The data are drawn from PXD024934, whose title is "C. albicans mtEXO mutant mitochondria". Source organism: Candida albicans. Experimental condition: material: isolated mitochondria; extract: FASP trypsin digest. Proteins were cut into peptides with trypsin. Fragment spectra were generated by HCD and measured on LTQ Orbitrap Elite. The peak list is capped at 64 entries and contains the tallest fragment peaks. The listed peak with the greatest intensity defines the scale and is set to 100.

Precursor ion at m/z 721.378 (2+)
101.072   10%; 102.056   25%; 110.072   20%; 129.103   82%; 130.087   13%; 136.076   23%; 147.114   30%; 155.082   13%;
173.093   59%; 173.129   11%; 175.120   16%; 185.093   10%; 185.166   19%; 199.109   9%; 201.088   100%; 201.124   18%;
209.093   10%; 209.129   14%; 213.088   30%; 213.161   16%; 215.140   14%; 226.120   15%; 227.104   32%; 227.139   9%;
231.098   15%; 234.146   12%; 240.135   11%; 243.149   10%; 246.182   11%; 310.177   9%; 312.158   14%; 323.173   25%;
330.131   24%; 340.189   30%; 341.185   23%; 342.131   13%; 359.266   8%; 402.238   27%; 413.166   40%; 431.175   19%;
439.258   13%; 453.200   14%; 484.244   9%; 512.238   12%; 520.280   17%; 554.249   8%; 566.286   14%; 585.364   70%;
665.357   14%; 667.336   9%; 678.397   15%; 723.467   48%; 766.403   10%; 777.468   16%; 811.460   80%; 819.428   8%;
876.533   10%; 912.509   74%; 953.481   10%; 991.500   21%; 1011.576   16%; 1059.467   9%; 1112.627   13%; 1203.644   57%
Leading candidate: AEETVTPEPEIVK
Est. probability: 99%
Other candidates: none close
Mods: none | Formula: C63H104N14O24 | Intensity explained: 52% | Protein match: Sec63 complex subunit (CAALFM_C404440WA, Q5A647) | Residues: 2-14 | Organism: Candida albicans | Precursor neutral mass: 1440.741 Da | Order not fixed by the main ion series: A1-E2, P7-E8, P9-E10
Identified fragments:
102.06: immonium E
129.10: y1-H2O
130.09: y1-NH3
147.11: y1
173.09: a2
201.09: b2
246.18: y2
330.13: b3
340.19: int(PEI)
359.27: y3
413.17: b4-H2O
431.18: b4
439.26: int(PEIV)
453.20: int(PEPE)
512.24: b5-H2O
566.29: int(PEPEI)
585.36: y5
665.36: int(PEPEIV)
811.46: y7
912.51: y8
1011.58: y9
1112.63: y10